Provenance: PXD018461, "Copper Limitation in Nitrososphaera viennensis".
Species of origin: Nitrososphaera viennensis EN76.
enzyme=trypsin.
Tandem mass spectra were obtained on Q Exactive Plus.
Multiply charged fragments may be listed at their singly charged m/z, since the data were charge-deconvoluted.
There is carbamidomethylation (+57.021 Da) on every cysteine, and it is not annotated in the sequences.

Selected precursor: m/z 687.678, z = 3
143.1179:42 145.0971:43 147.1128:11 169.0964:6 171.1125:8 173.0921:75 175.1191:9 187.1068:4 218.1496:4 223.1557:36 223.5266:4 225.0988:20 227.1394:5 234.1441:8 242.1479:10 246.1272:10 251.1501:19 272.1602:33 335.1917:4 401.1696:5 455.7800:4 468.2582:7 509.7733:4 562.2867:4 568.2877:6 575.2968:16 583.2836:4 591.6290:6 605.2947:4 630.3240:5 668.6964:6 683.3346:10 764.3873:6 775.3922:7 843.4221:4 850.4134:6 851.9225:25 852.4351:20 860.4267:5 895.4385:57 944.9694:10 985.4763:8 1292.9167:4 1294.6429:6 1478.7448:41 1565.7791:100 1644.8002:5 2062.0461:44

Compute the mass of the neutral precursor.
With 1.00728 as the proton mass, (m/z − 1.00728) × 3 = 2060.012 Da.

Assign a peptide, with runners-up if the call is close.
TAVSHSLTDMVRENIMTR (very high)

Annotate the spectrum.
- 143.1179: internal-AV-CO
- 145.0971: a2+
- 169.0964: internal-VS-H2O
- 171.1125: internal-AV
- 173.0921: b2+
- 175.1191: y1+
- 187.1068: internal-VS
- 225.0988: internal-SH
- 272.1602: b3+
- 509.7733: y8++
- 575.2968: y9++
- 583.2836: b6+
- 683.3346: y11++
- 851.9225: y14++
- 895.4385: y15++
- 944.9694: y16++
- 1478.7448: y12+
- 1565.7791: y13+

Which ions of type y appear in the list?
y1, y8, y9, y11, y12, y13, y14, y15 and y16.

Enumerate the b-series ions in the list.
b2, b3 and b6.

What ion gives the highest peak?
The signal at m/z 1565.7791 corresponds to y13+, namely the last 13 residues (SLTDMVRENIMTR), charge 1+.

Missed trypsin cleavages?
missed=1; after R12.